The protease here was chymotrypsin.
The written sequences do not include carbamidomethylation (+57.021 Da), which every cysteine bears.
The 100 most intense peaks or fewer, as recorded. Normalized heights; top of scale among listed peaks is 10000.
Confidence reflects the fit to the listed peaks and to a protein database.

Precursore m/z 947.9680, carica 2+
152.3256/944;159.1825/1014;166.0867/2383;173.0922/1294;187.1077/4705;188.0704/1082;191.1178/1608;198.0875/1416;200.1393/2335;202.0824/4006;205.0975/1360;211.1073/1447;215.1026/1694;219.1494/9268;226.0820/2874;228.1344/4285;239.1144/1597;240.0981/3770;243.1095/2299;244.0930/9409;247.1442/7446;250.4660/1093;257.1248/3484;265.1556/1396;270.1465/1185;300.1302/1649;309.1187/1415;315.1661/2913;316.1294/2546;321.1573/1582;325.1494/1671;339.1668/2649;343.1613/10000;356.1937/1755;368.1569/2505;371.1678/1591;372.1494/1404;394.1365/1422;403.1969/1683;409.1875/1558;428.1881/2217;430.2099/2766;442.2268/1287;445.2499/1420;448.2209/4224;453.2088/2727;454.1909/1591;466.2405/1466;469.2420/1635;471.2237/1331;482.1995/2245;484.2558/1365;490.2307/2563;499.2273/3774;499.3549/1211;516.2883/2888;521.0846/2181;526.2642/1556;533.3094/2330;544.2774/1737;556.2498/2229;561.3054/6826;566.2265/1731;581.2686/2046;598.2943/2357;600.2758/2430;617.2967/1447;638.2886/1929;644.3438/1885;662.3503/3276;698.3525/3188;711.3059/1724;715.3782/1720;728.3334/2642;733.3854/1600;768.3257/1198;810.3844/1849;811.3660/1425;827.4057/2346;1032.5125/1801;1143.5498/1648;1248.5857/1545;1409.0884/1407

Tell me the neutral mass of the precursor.
(m/z − 1.00728) × 2 = 1893.921 Da.

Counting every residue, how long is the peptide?
It has 17 residues.

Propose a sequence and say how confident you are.
- FVSNITAGNQQQVQDVF (prob. 0.99)

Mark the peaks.
166.0867: y1, 265.1556: y2, 247.1442: b2, 448.2209: b4, 561.3054: b5, 662.3503: b6, 733.3854: b7, 1032.5125: b10, 490.2307: y4-H2O, 430.2099: b4-H2O, 544.2774: b5-NH3, 644.3438: b6-H2O, 715.3782: b7-H2O, 1143.5498: b11-NH3, 219.1494: a2, 533.3094: a5, 243.1095: int(AGN), 300.1302: int(GNQ), 315.1661: int(SNI), 343.1613: int(VQD), 356.1937: int(QQV), 371.1678: int(NQQ), 428.1881: int(GNQQ), 471.2237: int(QVQD), 484.2558: int(QQQV), 499.2273: int(NQQQ)

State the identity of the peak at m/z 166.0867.
m/z: 166.0867 | Ion: y1 | Description: the last residue (F), charge 1+